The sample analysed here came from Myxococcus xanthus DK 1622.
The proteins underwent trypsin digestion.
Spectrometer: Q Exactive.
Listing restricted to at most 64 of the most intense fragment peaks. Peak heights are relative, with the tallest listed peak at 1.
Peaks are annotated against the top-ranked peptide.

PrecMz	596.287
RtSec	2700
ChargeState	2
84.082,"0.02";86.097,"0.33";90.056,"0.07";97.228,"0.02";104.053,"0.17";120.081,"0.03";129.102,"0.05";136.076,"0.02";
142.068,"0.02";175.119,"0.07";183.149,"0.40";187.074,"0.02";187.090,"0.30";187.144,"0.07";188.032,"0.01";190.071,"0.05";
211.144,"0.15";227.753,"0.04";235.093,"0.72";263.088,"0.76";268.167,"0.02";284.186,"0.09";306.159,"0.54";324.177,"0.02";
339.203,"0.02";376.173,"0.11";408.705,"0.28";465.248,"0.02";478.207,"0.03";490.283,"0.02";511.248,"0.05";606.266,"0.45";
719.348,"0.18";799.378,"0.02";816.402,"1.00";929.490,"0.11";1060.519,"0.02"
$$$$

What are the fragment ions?
175.119  y1
306.159  y2
478.207  y4
606.266  y6
719.348  y7
816.402  y8
408.705  y8++
929.490  y9
465.248  y9++
1060.519  y10
263.088  b2
376.173  b3
799.378  y8-NH3
235.093  a2
183.149  internal LP-CO
211.144  internal LP
268.167  internal PIG
339.203  internal PIGA
511.248  internal PIGAGD
86.097  imm. L/I
104.053  imm. M

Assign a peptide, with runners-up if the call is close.
MMLPIGAGDMR, probability 99%

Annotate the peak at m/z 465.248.
The annotation at m/z 465.248 is y9++, which stands for the last 9 residues (LPIGAGDMR), charge 2+.

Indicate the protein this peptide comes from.
TonB-dependent receptor (MXAN_0518, Q1DEY6), residues 869 to 879.

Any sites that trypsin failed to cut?
No, none.